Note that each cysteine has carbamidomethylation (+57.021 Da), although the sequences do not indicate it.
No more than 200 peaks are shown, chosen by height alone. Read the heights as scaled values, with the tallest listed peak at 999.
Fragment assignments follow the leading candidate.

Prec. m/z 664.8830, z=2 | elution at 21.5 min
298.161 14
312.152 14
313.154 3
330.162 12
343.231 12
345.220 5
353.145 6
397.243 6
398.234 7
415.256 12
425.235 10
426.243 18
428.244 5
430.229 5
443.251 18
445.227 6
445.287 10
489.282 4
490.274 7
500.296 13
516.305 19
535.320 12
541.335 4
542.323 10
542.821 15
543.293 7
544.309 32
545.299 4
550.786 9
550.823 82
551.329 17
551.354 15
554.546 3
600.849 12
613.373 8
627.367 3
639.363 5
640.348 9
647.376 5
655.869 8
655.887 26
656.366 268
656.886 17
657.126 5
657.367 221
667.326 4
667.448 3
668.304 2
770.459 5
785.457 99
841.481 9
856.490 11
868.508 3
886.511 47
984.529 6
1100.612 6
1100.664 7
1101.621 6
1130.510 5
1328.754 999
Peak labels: y3 (345.220), y5 (489.282), y8 (785.457), y9 (886.511), y10^2+ (500.296), y11^2+ (550.823), b3 (330.162), b4 (443.251), b10 (984.529), y6-NH3 (543.293), y7-H2O (639.363), y7-NH3 (640.348), y9-H2O (868.508), b3-H2O (312.152), b4-H2O (425.235), a4 (415.256), precursor-H2O^2+ (655.887), precursor-NH3^2+ (656.366), precursor (1328.754), int. LTK (343.231), b3-H2O M+1 (313.154), y11^2+ M+1 (551.329)
Call: EVTLTKPAGSLGR (90%)
Precursor mass error: +4.1 ppm
Share of listed intensity explained: 75%
Backbone bonds with an ion: 6 of 12
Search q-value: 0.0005
Precursor neutral mass: 1327.751 Da

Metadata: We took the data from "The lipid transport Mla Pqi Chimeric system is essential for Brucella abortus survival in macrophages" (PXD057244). The sample analysed here came from Brucella abortus. Experimental condition: material: cell lysate; extract: Strep-tag affinity pull-down of MpcA (MagStrep XT beads). Digest: trypsin. Spectra from timsTOF Pro.